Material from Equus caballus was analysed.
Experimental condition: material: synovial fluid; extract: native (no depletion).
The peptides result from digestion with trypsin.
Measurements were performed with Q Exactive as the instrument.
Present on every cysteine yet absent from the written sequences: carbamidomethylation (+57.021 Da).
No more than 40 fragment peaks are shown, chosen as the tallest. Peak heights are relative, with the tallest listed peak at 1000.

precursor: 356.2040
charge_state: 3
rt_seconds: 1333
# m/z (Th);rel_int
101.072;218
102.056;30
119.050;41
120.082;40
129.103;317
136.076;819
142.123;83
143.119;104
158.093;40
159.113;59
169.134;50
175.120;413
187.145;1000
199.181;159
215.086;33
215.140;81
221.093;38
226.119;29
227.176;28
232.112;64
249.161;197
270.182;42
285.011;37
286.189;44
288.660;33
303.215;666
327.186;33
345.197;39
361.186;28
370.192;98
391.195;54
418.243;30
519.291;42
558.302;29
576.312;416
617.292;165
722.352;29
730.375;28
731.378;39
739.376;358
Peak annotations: 175.120 -> y_1; 303.215 -> y_2; 418.243 -> y_3; 519.291 -> y_4; 576.312 -> y_5; 288.660 -> y_5^2; 739.376 -> y_6; 370.192 -> y_6^2; 215.140 -> b_2; 158.093 -> y_1-NH3; 286.189 -> y_2-NH3; 558.302 -> y_5-H2O; 722.352 -> y_6-NH3; 361.186 -> y_6-H2O^2; 187.145 -> a_2; 199.181 -> int. LI-CO; 221.093 -> int. YG; 227.176 -> int. LI; 136.076 -> Imm-Y
What it could be:
- TLIYGTN[Deamidated]KR, 0.99
Precursor error: +7.8 ppm; Protein: Immmunoglobulin lambda light chain variable region (IGL, A0A0A1E6E8); Protein positions: 64-72; Taxon: Equus caballus; Neutral mass: 1065.590 Da